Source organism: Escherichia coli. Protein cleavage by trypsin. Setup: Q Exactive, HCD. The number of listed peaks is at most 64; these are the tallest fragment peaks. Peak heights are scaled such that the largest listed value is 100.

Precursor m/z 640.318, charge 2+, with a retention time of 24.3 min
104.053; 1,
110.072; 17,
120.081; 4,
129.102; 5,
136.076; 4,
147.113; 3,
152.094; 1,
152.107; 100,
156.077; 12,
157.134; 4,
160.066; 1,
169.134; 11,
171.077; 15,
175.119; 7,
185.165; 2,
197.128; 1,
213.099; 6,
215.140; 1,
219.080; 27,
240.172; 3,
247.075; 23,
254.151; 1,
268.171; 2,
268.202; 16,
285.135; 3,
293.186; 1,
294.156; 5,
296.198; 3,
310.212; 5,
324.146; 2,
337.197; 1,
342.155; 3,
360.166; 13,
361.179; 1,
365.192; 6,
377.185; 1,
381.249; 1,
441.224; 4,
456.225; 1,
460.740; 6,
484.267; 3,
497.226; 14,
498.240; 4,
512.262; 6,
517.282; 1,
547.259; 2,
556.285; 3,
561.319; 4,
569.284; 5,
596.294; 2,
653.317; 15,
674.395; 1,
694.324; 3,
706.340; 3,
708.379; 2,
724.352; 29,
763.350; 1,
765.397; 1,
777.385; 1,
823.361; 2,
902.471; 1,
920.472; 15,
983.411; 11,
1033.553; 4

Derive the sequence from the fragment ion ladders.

For the precursor at m/z 640.318 in charge state 2+, the neutral mass is 1278.621 Da.

y ladder, starting at 19.018 for water plus a proton, read from the C-terminus:
y1 156.077: +137.059 = H
y2 213.099: +57.022 = G
y4 497.226: +284.127 = tentatively F + H, order unknown
y5 596.294: +99.068 = V
y6 653.317: +57.023 = G
y7 724.352: +71.035 = A
y 1033.553: +309.201 = an open gap
What is left from the last y ion to MH+: 246.08 = tentatively D + M, order unknown

b series from the N-terminal end, starting value H+ (1.007):
b2 247.075: +246.068 = tentatively D + M, order unknown
b 556.285: +309.210 = an open gap
b 920.472: +364.187 = an open gap
Mass difference, last b ion to MH+ minus H2O: 341.15 = an open gap

From b 920.472, y 497.226 and the neutral mass: 137.06 = H
From b 920.472, y 213.099 and the neutral mass: 147.06 = F

Result: [246.068][309.210]AGVHFGH, incomplete where a mass is shown.

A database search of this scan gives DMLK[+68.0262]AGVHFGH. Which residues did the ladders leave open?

DM accounts for the 246.068 gap (calc. 246.067).
LK[+68.0262] accounts for the 309.210 gap (calc. 309.205).
Its calculated mass is 1278.618 Da, and the precursor gives 1278.621.

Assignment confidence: 90%
Fragment ions:
y_7 724.35
a_2 219.08
b_2 247.08
Imm-H 110.07
b_8 920.47
y_6 653.32
y_4 497.23
y_1 156.08
b_8++ 460.74
y_2 213.10
internal AGVH 365.19
internal GVH 294.16
internal LK[+68.0262] 310.21
y_9 1033.55
Imm-F 120.08
internal GVHF 441.22
internal HF 285.14
b_4 556.29
y_3-H2O 342.16
y_5 596.29
b_7-H2O 765.40
y_9++ 517.28
Imm-M 104.05
internal LK[+68.0262]A 381.25